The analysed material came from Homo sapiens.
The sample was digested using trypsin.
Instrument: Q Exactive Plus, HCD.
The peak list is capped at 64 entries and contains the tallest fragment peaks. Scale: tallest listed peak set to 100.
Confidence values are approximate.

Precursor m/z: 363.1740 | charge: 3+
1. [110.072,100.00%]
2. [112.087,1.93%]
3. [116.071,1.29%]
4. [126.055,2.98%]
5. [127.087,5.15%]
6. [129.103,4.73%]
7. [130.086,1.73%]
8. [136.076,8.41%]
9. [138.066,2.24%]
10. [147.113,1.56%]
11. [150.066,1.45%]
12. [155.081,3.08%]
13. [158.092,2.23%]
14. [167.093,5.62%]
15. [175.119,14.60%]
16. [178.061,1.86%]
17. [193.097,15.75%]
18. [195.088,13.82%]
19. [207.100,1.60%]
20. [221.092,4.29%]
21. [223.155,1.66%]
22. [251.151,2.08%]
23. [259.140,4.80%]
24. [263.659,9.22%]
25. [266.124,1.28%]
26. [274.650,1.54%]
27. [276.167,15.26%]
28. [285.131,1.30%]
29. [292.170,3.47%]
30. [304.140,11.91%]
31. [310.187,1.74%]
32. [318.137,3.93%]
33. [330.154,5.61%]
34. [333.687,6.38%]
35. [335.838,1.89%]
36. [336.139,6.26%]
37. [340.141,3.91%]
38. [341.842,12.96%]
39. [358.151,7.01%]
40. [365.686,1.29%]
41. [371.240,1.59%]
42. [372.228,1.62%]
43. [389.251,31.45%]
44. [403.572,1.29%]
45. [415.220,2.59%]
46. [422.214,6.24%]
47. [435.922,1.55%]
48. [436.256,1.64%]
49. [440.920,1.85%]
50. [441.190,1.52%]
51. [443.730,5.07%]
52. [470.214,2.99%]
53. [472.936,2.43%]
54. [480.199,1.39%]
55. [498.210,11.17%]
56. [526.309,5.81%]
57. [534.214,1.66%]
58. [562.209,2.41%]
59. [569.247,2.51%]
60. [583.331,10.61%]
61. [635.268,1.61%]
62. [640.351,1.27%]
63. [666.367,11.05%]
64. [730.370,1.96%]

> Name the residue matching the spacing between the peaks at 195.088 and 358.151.
A residue mass of 163.063, that of tyrosine (Y), matches the observed gap of 163.063.

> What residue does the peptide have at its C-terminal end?
The residue is arginine (R).

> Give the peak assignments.
immonium H 110.07, y3 389.25, internal GY-CO 193.10, y2 276.17, y1 175.12, b2 195.09, precursor-CH4SO^3+ 341.84, b5-CH4SO 498.21, y6-CH4SO 666.37, y5 583.33, y4^2+ 263.66, immonium Y 136.08, b3 358.15, y6-CH4SO^2+ 333.69, y4 526.31, a2 167.09, a3 330.15, y2-NH3 259.14, internal GY 221.09, b3-H2O 340.14, y5^2+ 292.17, b5 562.21, y1-NH3 158.09, internal HL 251.15, y6 730.37, immonium R-NH3 112.09, a5 534.21, internal HL-CO 223.16, y3-NH3 372.23, b6-CH4SO 635.27, y3-H2O 371.24, b4-CH4SO 441.19, y6^2+ 365.69

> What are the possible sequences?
{"HGYM(+15.99)GHLTR": "very high"}

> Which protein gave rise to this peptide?
Serine/threonine-protein phosphatase 6 regulatory subunit 3 (PPP6R3, Q5H9R7), residues 455 to 463.